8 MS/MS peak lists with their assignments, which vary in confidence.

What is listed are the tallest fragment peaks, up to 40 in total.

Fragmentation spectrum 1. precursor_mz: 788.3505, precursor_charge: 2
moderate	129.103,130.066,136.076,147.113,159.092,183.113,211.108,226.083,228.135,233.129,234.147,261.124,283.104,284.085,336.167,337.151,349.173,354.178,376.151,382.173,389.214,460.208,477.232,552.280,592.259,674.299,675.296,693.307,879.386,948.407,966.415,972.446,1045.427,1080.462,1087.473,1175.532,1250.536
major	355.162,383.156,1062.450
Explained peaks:
  147.113 y1 +K
  389.214 y3 +NQ
  552.280 y4 +Y
  972.446 y8
  1087.473 y9 +N[Deamidated]
  1250.536 y10 +Y
  674.299 y11²⁺ +P
  129.103 y1-H2O
  211.108 b2-H2O
  136.076 imm(Y)
Interpretation: IN[Deamidated]PYN[Deamidated]GDTFYNQK 0.70; INPYN[Deamidated]GDTFYNQK with an M+1 precursor 0.15; none of these 0.15

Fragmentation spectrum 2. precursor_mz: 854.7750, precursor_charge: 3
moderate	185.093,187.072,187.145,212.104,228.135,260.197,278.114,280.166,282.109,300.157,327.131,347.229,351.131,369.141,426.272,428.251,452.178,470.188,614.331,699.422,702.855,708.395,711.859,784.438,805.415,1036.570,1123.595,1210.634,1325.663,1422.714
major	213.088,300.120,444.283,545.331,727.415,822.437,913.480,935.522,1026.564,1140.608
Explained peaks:
  260.197 y2 +LK
  347.229 y3 +S
  444.283 y4 +P
  545.331 y5 +T
  708.395 y6 +Y
  822.437 y7 +N
  935.522 y8 +I
  1036.570 y9 +T
  1123.595 y10 +S
  1210.634 y11 +S
  1325.663 y12 +D
  1422.714 y13 +P
  711.859 y13²⁺
  428.251 b4
  614.331 b5 +W
  727.415 b6 +I
  784.438 b7 +G
  913.480 b8 +E
  1026.564 b9 +I
  1140.608 b10 +N
  426.272 y4-H2O
  805.415 y7-NH3
  702.855 y13-H2O²⁺
  699.422 a6
  185.093 internal-PS
  187.072 internal-GE
  212.104 internal-NP
  213.088 internal-PD
  228.135 internal-IN
  278.114 internal-NY
  282.109 internal-PDS-H2O
  300.120 internal-PDS
  300.157 internal-GLE
  327.131 internal-NPD
Interpretation: KGLEWIGEINPDSSTINYTPSLK 0.99
PTMs: none
Calculated monoisotopic mass: 2561.3013 Da
Cleavages seen: 18 of 22
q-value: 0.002
Cleavage: one end was not made by the enzyme
Residues the ladder does not order: K1-E4, L22-K23

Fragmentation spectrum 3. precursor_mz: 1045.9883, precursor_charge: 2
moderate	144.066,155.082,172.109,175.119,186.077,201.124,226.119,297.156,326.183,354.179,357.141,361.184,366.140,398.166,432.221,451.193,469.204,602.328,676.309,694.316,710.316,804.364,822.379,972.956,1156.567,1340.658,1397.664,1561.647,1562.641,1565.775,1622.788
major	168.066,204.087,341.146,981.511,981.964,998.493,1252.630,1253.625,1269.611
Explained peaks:
  175.119 y1 +R
  361.184 y3 +GQ[Deamidated]
  432.221 y4 +A
  602.328 y6 +GI
  981.511 y10
  710.316 b9
Interpretation: GSPGADGPAGSPGTPGPQGIAGQ[Deamidated]R with an M+1 precursor 0.20; GSPGADGPAGSPGTPGPQ[Deamidated]GIAGQ[Deamidated]R 0.10; none of these 0.70

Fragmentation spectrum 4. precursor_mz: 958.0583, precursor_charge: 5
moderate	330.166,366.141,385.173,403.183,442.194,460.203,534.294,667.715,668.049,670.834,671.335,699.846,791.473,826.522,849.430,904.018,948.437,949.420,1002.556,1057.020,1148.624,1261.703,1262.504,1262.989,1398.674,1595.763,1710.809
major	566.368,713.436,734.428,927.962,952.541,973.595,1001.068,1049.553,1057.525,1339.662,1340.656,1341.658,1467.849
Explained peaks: nothing assigned
Interpretation: no peptide assigned

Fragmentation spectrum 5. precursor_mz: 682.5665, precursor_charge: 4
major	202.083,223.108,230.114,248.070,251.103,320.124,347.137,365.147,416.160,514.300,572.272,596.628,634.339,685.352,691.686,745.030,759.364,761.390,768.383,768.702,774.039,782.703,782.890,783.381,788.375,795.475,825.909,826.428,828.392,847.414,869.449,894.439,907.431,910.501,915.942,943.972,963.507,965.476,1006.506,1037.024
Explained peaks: nothing assigned
Interpretation: no peptide assigned

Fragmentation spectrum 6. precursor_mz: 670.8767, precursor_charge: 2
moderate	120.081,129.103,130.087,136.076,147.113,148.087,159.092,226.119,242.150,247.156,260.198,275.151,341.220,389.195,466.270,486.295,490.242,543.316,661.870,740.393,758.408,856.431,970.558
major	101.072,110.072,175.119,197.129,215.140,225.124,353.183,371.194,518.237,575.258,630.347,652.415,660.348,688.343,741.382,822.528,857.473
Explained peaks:
  147.113 y1 +K
  260.198 y2 +L
  486.295 y4 +PE
  543.316 y5 +G
  630.347 y6 +S
  758.408 y7 +Q
  857.473 y8 +V
  970.558 y9 +L
  371.194 b3 +Q[Deamidated]IQ
  129.103 y1-H2O
  130.087 y1-NH3
  740.393 y7-H2O
  741.382 y7-NH3
  225.124 b2-H2O
  353.183 b3-H2O
  466.270 b4-H2O
  215.140 a2
  661.870 precursor-H2O²⁺
  242.150 internal-IQ
  341.220 internal-QLV
  101.072 imm(Q)
Interpretation: Q[Deamidated]IQLVQSGPELK 0.65; QIQ[Deamidated]LVQSGPELK 0.30

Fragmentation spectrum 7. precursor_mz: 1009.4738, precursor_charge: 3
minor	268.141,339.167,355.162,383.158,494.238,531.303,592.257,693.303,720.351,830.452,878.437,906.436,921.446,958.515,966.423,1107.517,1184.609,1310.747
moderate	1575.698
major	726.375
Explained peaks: nothing assigned
Interpretation: no confident match

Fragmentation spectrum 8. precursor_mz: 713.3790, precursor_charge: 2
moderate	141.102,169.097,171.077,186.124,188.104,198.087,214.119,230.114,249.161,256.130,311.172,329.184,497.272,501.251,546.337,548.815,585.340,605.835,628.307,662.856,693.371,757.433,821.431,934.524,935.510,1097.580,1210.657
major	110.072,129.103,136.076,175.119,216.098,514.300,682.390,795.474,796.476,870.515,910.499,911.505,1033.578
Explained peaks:
  175.119 y1 +R
  546.337 y4 +SK[Carbamidomethyl]V
  693.371 y5 +M[Oxidation]
  821.431 y6 +Q
  934.524 y7 +L
  1097.580 y8 +Y
  1210.657 y9 +L
  605.835 y9²⁺
  216.098 b2 +NT
  329.184 b3 +L
  757.433 y6-CH4SO
  870.515 y7-CH4SO
  1033.578 y8-CH4SO
  198.087 b2-H2O
  311.172 b3-H2O
  188.104 a2
  136.076 imm(Y)
Interpretation: NTLYLQM[Oxidation]SK[Carbamidomethyl]VR 0.70; none of these 0.30

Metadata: Cleavage enzyme: trypsin. The instrument was Q Exactive HF, and the fragmentation method was HCD.